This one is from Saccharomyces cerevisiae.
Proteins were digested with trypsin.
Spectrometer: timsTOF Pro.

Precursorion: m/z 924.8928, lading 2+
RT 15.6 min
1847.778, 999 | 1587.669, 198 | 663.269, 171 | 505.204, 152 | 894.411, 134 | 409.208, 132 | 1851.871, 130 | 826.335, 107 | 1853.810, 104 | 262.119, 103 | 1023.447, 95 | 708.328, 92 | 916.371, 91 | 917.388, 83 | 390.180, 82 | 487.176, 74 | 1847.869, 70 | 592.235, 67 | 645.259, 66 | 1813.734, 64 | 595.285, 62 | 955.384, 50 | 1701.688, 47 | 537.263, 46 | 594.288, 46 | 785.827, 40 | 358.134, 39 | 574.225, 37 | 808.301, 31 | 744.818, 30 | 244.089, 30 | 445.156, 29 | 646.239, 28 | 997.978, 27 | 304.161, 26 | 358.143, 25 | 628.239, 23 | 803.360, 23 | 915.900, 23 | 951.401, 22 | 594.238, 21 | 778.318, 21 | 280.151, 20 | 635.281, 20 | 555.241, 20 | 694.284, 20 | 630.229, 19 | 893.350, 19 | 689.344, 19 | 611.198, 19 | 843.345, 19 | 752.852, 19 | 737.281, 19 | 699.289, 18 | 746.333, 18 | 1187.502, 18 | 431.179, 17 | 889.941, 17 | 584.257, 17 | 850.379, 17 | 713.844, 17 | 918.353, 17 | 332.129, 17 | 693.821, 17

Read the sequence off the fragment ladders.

Converting the precursor at m/z 924.8928 (2+) to neutral mass gives 1847.771 Da.

From the C-terminus, the y series, with water plus one proton (19.018) as its origin:
y? 409.208: +390.190 = an unread stretch
y? 537.263: +128.055 = Q
y? 594.288: +57.025 = G
y? 708.328: +114.040 = N
y? 894.411: +186.083 = W
y? 1023.447: +129.036 = E
y? 1587.669: +564.222 = an unread stretch
Step from the last y ion to MH+: 261.11 = a gap that fits F + N (order open)

b ions in order from the N-terminus, measured from a proton (1.007):
b2 262.119: +261.112 = a gap that fits F + N (order open)
b3 390.180: +128.061 = Q
b4 505.204: +115.024 = D
b5 592.235: +87.031 = S
b6 663.269: +71.034 = A
b7 826.335: +163.066 = Y
b8 955.384: +129.049 = E

Result: [gap 261.112]QDSAYEWNGQ[gap 390.190], incomplete where a mass is shown.

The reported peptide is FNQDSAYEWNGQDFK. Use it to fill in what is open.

FN accounts for the 261.112 gap (calc. 261.111).
DFK accounts for the 390.190 gap (calc. 390.190).
Total: 1847.775 Da calculated, 1847.771 Da from the precursor.

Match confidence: 99%
Matched peaks: 262.119: b2 | 358.134: internal-NQD | 390.180: b3 | 409.208: y3 | 505.204: b4 | 537.263: y4 | 574.225: b5-H2O | 592.235: b5 | 594.288: y5 | 635.281: a6 | 645.259: b6-H2O | 646.239: b6-NH3 | 663.269: b6 | 708.328: y6 | 785.827: y13-NH3++ | 826.335: b7 | 894.411: y7 | 915.900: precursor-H2O++ | 916.371: precursor-NH3++ | 955.384: b8 | 1023.447: y8 | 1587.669: y13